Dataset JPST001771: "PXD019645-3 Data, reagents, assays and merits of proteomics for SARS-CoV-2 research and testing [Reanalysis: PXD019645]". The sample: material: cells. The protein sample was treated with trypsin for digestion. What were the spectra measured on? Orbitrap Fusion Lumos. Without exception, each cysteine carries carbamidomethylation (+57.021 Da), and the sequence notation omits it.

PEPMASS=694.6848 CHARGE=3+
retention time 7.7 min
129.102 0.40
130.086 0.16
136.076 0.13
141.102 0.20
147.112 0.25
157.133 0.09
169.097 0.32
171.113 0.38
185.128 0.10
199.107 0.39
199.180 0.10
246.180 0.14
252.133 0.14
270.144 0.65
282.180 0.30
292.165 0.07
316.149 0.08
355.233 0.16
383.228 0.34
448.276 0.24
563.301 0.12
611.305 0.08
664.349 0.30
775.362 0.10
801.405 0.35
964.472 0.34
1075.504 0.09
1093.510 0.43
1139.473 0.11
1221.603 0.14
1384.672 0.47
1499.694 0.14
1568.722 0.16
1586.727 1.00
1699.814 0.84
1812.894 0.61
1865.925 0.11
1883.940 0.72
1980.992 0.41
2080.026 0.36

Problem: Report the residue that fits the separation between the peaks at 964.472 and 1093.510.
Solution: The peaks are 129.038 apart, matching glutamate (E) with residue mass 129.043.

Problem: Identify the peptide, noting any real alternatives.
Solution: TPALISDYKEYHTDTTVK
How sure: high, 99%

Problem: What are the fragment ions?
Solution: [(129.10, "y1-H2O"), (130.09, "y1-NH3"), (136.08, "imm(Y)"), (141.10, "internal PA-CO"), (147.11, "y1"), (157.13, "internal AL-CO"), (169.10, "internal PA"), (171.11, "a2"), (185.13, "internal AL"), (199.11, "b2"), (246.18, "y2"), (252.13, "b3-H2O"), (270.14, "b3"), (282.18, "internal PAL"), (292.17, "internal YK"), (316.15, "internal ISD"), (355.23, "a4"), (383.23, "b4"), (448.28, "y4"), (563.30, "y5"), (611.31, "y10^2"), (664.35, "y6"), (801.41, "y7"), (964.47, "y8"), (1075.50, "y9-H2O"), (1093.51, "y9"), (1221.60, "y10"), (1384.67, "y11"), (1499.69, "y12"), (1568.72, "y13-H2O"), (1586.73, "y13"), (1699.81, "y14"), (1812.89, "y15"), (1865.93, "y16-H2O"), (1883.94, "y16"), (1980.99, "y17")]

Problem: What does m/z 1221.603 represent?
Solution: Ion y10 is the peak at m/z 1221.603: the last 10 residues (KEYHTDTTVK), charge 1+.

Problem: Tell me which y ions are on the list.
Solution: y1, y2, y4, y5, y6, y7, y8, y9, y10, y11, y12, y13, y14, y15, y16 and y17.

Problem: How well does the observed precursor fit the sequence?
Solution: By calculation the m/z is 694.6845, which means an error of +0.4 ppm.